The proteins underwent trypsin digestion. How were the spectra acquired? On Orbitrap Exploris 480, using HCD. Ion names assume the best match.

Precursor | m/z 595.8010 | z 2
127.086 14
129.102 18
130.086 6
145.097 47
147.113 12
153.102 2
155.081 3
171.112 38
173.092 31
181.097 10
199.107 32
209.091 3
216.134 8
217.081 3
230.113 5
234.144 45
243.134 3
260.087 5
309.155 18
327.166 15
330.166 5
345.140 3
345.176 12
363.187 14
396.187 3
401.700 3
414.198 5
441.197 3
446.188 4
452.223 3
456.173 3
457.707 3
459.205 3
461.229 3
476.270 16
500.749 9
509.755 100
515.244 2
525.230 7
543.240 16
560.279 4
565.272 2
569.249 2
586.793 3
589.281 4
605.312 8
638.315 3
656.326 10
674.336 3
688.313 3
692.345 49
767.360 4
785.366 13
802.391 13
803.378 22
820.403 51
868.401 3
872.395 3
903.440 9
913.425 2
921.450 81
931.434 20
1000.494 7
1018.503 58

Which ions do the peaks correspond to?
y1 +K 147.113 | y2 +S 234.144 | y3 +E 363.187 | y4 +I 476.270 | y5 +E 605.312 | y6 +S 692.345 | y7 +Q 820.403 | y8 +T 921.450 | y8^2+ 461.229 | y9 +P 1018.503 | y9^2+ 509.755 | y10^2+ +T 560.279 | b2 +AT 173.092 | y1-H2O 129.102 | y1-NH3 130.086 | y2-H2O 216.134 | y3-H2O 345.176 | y6-H2O 674.336 | y7-H2O 802.391 | y7-NH3 803.378 | y7-H2O^2+ 401.700 | y8-H2O 903.440 | y8-H2O^2+ 452.223 | y9-H2O 1000.494 | y9-H2O^2+ 500.749 | b2-H2O 155.081 | a2 145.097 | precursor-H2O^2+ 586.793 | int TP-CO 171.112 | int TP-H2O 181.097 | int TP 199.107 | int SE 217.081 | int TQ 230.113 | int EI 243.134 | int PTQ-H2O 309.155 | int PTQ 327.166 | int SEI 330.166 | int QSE 345.140 | int PTQS 414.198 | int TQSE 446.188 | int SEIE 459.205 | int PTQSE 543.240 | int PTQSEI 656.326

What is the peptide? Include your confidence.
1) ATPTQSEIESK 90%

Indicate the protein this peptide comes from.
RRM domain-containing protein (AXG93_203s1170, A0A176VK52), residues 76 to 86; the same sequence is also encoded elsewhere (other genes: 1).

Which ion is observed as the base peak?
The ion at m/z 509.755 is y9^2+, corresponding to the last 9 residues (PTQSEIESK), charge 2+.

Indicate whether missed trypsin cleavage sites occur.
Missed sites: 0.

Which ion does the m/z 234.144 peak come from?
m/z 234.144 is due to y2, that is, the last 2 residues (SK), charge 1+.